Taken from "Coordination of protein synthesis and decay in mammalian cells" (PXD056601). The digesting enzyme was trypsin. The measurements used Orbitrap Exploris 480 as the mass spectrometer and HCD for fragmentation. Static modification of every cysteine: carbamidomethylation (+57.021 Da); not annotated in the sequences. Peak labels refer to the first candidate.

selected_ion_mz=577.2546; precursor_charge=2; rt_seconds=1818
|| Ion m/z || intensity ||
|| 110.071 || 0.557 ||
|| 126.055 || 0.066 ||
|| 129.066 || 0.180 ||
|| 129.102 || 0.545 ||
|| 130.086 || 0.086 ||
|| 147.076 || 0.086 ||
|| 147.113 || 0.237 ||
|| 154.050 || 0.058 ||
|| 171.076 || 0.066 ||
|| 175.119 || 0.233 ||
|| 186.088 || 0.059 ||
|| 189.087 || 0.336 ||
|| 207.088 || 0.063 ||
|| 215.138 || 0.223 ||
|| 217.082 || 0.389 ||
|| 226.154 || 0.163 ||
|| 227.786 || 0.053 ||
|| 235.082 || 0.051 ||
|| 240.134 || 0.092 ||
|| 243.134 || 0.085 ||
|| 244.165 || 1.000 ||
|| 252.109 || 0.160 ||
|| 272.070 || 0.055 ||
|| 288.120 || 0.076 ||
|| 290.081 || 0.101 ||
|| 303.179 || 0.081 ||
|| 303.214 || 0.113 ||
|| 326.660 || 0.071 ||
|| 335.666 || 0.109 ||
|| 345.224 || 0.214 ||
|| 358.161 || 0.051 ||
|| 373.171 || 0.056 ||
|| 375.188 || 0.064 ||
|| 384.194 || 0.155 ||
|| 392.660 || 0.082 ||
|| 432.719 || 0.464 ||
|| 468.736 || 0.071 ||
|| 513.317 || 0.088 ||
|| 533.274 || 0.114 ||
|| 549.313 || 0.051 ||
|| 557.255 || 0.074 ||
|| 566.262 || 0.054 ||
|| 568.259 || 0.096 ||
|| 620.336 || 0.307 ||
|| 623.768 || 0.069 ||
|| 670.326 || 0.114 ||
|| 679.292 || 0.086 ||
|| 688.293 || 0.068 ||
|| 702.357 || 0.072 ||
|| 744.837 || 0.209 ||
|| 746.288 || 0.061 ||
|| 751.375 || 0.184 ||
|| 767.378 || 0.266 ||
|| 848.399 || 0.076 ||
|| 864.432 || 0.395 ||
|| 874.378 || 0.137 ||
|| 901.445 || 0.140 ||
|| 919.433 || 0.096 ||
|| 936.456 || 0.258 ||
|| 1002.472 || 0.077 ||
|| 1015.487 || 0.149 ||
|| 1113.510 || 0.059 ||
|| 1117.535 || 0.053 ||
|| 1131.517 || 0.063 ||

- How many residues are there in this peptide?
  The peptide is 9 residues long.

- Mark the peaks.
  110.071 immonium H, 175.119 y1, 272.070 b2-H2O, 290.081 b2, 303.179 y2, 326.660 y5-H2O 2+, 335.666 y5 2+, 375.188 y6-H2O 2+, 384.194 y6 2+, 432.719 y7 2+, 533.274 y4, 670.326 y5, 767.378 y6, 864.432 y7

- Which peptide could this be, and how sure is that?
    ECPPHTEQR (confidence 0.99)

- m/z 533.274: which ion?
  For m/z 533.274, the assignment is y4: the last 4 residues (TEQR), charge 1+.